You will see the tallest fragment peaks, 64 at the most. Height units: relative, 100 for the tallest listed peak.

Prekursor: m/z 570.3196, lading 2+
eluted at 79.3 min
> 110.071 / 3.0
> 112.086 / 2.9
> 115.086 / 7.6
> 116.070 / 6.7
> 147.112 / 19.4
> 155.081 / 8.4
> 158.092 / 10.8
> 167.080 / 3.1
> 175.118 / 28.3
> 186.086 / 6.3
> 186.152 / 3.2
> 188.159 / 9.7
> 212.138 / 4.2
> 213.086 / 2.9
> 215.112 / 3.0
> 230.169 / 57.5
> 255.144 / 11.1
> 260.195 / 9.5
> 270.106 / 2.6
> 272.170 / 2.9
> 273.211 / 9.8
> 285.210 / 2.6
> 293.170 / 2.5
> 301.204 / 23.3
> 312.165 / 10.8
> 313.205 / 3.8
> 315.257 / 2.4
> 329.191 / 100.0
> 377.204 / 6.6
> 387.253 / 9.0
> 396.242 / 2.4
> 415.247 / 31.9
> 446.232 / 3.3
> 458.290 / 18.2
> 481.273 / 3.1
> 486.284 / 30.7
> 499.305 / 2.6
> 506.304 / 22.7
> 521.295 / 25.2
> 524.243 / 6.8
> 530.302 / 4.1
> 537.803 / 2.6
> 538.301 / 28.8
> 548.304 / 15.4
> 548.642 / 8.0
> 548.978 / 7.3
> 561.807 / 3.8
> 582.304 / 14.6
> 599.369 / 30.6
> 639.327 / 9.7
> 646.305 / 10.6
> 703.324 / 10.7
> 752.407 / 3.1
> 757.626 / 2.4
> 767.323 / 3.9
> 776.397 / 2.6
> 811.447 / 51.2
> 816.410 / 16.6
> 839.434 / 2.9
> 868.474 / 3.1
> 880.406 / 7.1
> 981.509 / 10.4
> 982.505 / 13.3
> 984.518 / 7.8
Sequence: (tmt)-ANAIPDGPR (99%)
Mods: a TMT 6/10/11-plex tag on the N-terminus | Precursor mass error: -4.5 ppm | Neutral mass: 1138.625 Da | Order not shown by the fragments: P5-D6
Peak annotations:
175.118 y1
272.170 y2
329.191 y3
839.434 y8
301.204 b1
415.247 b2
486.284 b3
599.369 b4
811.447 b6
868.474 b7
158.092 y1-NH3
255.144 y2-NH3
312.165 y3-NH3
524.243 y5-NH3
273.211 a1
387.253 a2
458.290 a3
561.807 parent-NH3 2+
155.081 internal GP
186.086 internal NA
213.086 internal PD
270.106 internal PDG
112.086 imm. R-NH3
230.169 tag ion

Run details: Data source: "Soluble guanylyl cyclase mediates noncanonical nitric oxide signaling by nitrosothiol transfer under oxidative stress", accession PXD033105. The study covers Mus musculus and Rattus norvegicus. The digestion used trypsin. The measurements were made on Q Exactive HF.